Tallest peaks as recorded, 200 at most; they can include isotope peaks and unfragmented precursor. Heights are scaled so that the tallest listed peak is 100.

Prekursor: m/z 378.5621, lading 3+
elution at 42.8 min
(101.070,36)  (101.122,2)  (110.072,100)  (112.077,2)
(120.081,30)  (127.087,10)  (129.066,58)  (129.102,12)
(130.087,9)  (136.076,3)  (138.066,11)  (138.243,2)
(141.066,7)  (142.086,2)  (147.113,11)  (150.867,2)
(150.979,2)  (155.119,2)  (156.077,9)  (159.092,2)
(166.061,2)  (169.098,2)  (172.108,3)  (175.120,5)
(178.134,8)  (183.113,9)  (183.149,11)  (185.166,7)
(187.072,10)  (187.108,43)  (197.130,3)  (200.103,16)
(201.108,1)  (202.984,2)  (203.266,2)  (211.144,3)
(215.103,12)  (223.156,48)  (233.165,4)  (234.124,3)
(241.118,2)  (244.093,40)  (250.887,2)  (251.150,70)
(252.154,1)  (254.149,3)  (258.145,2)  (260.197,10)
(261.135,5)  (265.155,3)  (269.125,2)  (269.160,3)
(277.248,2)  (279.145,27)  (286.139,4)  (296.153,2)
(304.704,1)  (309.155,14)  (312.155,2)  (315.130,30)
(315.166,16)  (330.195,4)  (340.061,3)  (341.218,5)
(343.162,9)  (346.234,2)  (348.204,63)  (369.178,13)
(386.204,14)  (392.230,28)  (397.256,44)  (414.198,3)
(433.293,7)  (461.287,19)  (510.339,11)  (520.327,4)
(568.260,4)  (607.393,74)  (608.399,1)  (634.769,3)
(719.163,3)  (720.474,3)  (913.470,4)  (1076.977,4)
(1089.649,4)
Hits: {"AGADVLPIHIK": "99%"}
Elemental formula: C52H88N14O14; Monoisotopic mass: 1132.6604 Da; Mass error: +3.5 ppm; Intensity explained: 53%; Bond coverage: 9 of 10; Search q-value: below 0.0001; Observed mass: 1132.664 Da; Order taken from the database: A1-G2
Peak assignments: 110.072 immonium H, 607.393 y5, 348.204 int PIH, 129.066 b2, 397.256 y3, 244.093 int GAD, 101.070 a2, 315.130 b4, 461.287 int LPIH, 200.103 b3, 386.204 a5, 129.102 y1-H2O, 510.339 y4, 147.113 y1, 260.197 y2, 130.087 y1-NH3, 343.162 int GADV, 286.139 int ADV, 720.474 y6, 172.108 a3, 414.198 b5, 608.399 y5 M+1, 201.108 b3 M+1

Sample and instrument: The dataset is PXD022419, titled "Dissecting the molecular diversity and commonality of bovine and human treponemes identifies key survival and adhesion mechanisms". Experimental condition: material: cell pellet. Cleaved with trypsin. Analysis was carried out on Q Exactive.